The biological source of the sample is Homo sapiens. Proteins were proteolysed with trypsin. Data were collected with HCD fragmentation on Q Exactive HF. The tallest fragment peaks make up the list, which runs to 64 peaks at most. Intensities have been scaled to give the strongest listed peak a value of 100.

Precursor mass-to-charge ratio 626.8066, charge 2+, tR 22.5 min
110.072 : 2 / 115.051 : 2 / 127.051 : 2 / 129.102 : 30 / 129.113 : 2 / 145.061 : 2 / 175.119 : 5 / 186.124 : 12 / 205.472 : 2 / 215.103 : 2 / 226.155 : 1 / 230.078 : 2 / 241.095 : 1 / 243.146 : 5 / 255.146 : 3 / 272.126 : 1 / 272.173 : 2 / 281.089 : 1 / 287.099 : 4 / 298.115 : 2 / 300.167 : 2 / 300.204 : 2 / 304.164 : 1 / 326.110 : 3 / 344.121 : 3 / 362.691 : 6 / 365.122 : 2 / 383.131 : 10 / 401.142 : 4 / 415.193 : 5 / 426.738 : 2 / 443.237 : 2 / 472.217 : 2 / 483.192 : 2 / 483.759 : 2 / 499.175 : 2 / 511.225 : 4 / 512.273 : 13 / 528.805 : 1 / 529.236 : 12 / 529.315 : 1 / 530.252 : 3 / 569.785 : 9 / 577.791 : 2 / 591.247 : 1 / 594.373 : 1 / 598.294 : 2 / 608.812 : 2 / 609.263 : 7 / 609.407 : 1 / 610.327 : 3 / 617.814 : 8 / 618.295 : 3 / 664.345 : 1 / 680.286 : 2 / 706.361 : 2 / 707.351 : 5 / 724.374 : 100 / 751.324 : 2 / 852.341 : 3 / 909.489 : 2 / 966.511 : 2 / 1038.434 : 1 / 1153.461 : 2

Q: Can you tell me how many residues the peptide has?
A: It has 14 residues.

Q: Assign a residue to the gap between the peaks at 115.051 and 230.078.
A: It works out to 115.027, which fits asparagine (N) with deamidation (residue mass 115.027).

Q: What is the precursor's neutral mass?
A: Subtract 1.00728 from the m/z and multiply the result by 2: 1251.599 Da.

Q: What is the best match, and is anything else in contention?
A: GGN[Deamidated]GGGKPPSGPNR (confidence 0.98)

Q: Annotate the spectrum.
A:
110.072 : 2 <unassigned> / 115.051 : 2 <b2> / 127.051 : 2 <int(SG-18)> / 129.102 : 30 <unassigned> / 129.113 : 2 <Imm-R> / 145.061 : 2 <int(SG)> / 175.119 : 5 <y1> / 186.124 : 12 <int(GK)> / 205.472 : 2 <unassigned> / 215.103 : 2 <unassigned> / 226.155 : 1 <int(KP)> / 230.078 : 2 <b3> / 241.095 : 1 <unassigned> / 243.146 : 5 <int(GGK)> / 255.146 : 3 <unassigned> / 272.126 : 1 <unassigned> / 272.173 : 2 <unassigned> / 281.089 : 1 <unassigned> / 287.099 : 4 <b4> / 298.115 : 2 <unassigned> / 300.167 : 2 <int(GGGK)> / 300.204 : 2 <unassigned> / 304.164 : 1 <unassigned> / 326.110 : 3 <b5-18> / 344.121 : 3 <b5> / 362.691 : 6 <y7^2> / 365.122 : 2 <unassigned> / 383.131 : 10 <b6-18> / 401.142 : 4 <b6> / 415.193 : 5 <unassigned> / 426.738 : 2 <y8^2> / 443.237 : 2 <y4> / 472.217 : 2 <unassigned> / 483.192 : 2 <unassigned> / 483.759 : 2 <y10^2> / 499.175 : 2 <unassigned> / 511.225 : 4 <b7-18> / 512.273 : 13 <y11^2> / 528.805 : 1 <unassigned> / 529.236 : 12 <b7> / 529.315 : 1 <unassigned> / 530.252 : 3 <unassigned> / 569.785 : 9 <y12^2> / 577.791 : 2 <unassigned> / 591.247 : 1 <unassigned> / 594.373 : 1 <unassigned> / 598.294 : 2 <y13^2> / 608.812 : 2 <unassigned> / 609.263 : 7 <b8-17> / 609.407 : 1 <unassigned> / 610.327 : 3 <unassigned> / 617.814 : 8 <unassigned> / 618.295 : 3 <precursor-17^2> / 664.345 : 1 <unassigned> / 680.286 : 2 <unassigned> / 706.361 : 2 <y7-18> / 707.351 : 5 <y7-17> / 724.374 : 100 <y7> / 751.324 : 2 <unassigned> / 852.341 : 3 <unassigned> / 909.489 : 2 <y9> / 966.511 : 2 <y10> / 1038.434 : 1 <unassigned> / 1153.461 : 2 <unassigned>

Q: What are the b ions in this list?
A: b2, b3, b4, b5, b6 and b7.

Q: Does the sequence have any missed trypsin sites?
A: No missed sites.

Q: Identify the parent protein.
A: Cohesin subunit SA-2 (STAG2, Q8N3U4), residues 56 to 69.